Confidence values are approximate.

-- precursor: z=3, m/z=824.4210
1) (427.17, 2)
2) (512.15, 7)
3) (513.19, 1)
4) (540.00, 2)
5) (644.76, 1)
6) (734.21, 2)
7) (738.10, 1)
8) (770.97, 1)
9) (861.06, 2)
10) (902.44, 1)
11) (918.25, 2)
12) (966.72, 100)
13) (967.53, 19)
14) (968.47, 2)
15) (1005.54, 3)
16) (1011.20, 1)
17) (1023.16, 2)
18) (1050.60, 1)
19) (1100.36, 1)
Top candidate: C[+39.9949]EGPIPDVTFELLREGETKAVK
ID confidence: about even, 40%
Observed mass: 2470.241 Da
Annotation:
1) (427.17, 2) (none)
2) (512.15, 7) (a5)
3) (513.19, 1) (none)
4) (540.00, 2) (none)
5) (644.76, 1) (none)
6) (734.21, 2) (none)
7) (738.10, 1) (none)
8) (770.97, 1) (none)
9) (861.06, 2) (none)
10) (902.44, 1) (none)
11) (918.25, 2) (none)
12) (966.72, 100) (y17^2+)
13) (967.53, 19) (none)
14) (968.47, 2) (none)
15) (1005.54, 3) (none)
16) (1011.20, 1) (none)
17) (1023.16, 2) (none)
18) (1050.60, 1) (none)
19) (1100.36, 1) (none)

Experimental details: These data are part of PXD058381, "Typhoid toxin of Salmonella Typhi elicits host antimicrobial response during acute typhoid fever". Organism(s): Homo sapiens. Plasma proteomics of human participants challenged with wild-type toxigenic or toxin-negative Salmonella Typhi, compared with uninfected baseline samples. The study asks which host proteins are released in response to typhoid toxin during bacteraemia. Conditions of this sample: material: blood plasma, immunodepleted of 14 abundant proteins. The proteins were cleaved with trypsin. The instrument in this experiment was LTQ Orbitrap Elite; ions were fragmented by CID. MS2 resolution: low (0.5 m/z tolerance).